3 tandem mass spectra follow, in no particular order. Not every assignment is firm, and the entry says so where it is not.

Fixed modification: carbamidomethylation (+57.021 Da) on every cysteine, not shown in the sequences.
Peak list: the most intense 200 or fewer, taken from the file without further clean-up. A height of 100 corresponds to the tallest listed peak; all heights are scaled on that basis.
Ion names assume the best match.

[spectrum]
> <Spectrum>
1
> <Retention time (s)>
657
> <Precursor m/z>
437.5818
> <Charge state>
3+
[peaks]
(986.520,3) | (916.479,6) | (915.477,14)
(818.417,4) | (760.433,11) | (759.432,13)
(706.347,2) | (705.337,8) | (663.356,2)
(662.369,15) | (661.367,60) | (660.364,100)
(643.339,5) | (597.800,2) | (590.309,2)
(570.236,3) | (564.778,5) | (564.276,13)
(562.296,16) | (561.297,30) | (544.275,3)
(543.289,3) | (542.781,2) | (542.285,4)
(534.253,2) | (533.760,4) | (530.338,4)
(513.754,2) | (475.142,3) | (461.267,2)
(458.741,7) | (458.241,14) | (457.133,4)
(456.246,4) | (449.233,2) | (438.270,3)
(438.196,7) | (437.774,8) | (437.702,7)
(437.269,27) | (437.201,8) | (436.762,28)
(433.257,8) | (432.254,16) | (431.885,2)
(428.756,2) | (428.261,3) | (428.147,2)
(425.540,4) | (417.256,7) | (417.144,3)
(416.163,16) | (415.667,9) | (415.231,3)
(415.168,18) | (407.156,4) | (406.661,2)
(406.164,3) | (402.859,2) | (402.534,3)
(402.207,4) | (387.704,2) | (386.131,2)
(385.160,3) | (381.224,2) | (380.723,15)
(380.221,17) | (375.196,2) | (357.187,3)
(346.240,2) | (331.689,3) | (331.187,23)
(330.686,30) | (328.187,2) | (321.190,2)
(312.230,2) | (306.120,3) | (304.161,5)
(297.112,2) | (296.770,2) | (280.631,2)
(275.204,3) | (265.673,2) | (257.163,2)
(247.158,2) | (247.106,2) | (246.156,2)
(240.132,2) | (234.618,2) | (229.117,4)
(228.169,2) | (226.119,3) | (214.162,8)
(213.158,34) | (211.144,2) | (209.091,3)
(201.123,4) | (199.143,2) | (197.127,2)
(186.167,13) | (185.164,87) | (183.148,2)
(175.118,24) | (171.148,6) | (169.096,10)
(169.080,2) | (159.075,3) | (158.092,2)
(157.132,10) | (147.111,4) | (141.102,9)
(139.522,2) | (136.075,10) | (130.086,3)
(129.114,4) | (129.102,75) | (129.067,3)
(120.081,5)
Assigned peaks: none made
Ranked matches: no confident match

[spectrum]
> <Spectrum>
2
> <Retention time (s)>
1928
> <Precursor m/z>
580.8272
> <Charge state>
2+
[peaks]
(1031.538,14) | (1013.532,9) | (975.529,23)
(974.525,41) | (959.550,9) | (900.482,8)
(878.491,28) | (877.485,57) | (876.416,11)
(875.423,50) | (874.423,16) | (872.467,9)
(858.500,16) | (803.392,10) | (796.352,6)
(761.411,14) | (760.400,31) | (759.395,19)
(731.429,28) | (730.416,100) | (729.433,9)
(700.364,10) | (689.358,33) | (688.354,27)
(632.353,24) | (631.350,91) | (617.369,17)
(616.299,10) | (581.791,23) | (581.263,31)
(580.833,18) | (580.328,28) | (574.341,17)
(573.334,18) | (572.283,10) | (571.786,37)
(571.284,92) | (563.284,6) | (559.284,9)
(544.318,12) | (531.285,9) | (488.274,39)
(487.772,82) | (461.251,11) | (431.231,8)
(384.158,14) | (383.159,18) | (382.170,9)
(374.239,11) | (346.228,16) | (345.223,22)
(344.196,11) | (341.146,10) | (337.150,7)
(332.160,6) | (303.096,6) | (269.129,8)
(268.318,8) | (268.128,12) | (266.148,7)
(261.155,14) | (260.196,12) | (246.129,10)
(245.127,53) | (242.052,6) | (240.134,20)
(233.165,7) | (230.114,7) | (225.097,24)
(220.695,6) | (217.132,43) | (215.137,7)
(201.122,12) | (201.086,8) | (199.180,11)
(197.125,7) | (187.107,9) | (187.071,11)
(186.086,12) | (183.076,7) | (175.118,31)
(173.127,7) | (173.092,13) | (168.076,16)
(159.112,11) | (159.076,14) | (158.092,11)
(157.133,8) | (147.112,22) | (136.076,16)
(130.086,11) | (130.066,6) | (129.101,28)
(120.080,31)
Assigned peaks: y1 175.118 | y4 544.318 | y5 631.350 | y6 730.416 | y7 877.485 | y8++ 487.772 | y9++ 531.285 | b2 187.107 | b4 431.231 | y1-NH3 158.092 | b3-H2O 266.148 | a2 159.112 | int(SPF) 332.160 | int(PFV) 344.196 | int(PFVSQ) 559.284 | imm. F 120.080 | y8++ iso1 488.274 | y5 iso1 632.353 | y7 iso1 878.491
Ranked matches:
1) VSPFVSQQIR (probable, 95%)
Modified residues: none; Elemental formula: C52H85N15O15; Protein's organism: Caenorhabditis elegans

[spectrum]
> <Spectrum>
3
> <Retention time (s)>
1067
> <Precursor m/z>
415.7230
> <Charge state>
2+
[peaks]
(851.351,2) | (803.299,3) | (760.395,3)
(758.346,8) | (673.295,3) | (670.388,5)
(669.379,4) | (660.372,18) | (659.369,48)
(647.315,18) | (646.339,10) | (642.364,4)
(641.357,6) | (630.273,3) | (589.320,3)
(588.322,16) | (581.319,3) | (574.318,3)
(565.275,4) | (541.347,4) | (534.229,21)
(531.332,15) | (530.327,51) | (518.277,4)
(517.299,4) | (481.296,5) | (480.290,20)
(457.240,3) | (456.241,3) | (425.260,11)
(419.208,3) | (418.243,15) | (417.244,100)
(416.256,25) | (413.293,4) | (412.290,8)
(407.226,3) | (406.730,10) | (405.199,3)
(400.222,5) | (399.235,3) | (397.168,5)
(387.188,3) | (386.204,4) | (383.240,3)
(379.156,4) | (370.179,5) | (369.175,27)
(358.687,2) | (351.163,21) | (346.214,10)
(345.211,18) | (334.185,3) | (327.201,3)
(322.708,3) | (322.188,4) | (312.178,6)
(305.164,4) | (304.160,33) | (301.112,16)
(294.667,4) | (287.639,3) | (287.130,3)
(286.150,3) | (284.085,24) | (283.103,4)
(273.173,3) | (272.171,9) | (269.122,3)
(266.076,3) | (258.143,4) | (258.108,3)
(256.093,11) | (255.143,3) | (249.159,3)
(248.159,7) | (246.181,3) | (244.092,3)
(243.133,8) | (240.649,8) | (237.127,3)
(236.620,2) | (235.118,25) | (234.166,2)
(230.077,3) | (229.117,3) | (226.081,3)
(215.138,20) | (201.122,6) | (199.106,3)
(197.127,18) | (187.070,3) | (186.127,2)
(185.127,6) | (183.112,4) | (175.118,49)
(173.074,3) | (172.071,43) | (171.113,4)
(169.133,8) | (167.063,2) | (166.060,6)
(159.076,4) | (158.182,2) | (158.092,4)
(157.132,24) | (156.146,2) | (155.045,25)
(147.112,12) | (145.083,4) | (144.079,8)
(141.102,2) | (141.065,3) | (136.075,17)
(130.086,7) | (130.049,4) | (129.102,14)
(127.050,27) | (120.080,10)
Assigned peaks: y1 175.118 | y2 304.160 | y4 530.327 | y5 659.369 | b2 172.071 | b3 301.112 | y1-NH3 158.092 | y2-H2O 286.150 | y2-NH3 287.130 | y3-H2O 399.235 | y5-H2O 641.357 | b2-NH3 155.045 | b3-H2O 283.103 | b3-NH3 284.085 | b4-NH3 397.168 | b2 iso1 173.074 | y2 iso1 305.164 | y4 iso1 531.332 | y5-H2O iso1 642.364 | y5 iso1 660.372
Ranked matches:
1) GNELIER (outside chance, 30%)
2) GNELLER (outside chance, 15%)
The sequence fits with Ile and with Leu.

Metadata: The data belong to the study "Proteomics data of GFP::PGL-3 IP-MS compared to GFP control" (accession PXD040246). Taxon: Caenorhabditis elegans. Sample details: material: embryos; treatment: heat stress (26 °C); extract: GFP-Trap immunoprecipitation. Protein digestion was performed with trypsin. Instrument used: Orbitrap Exploris 480. Fragmentation used: HCD.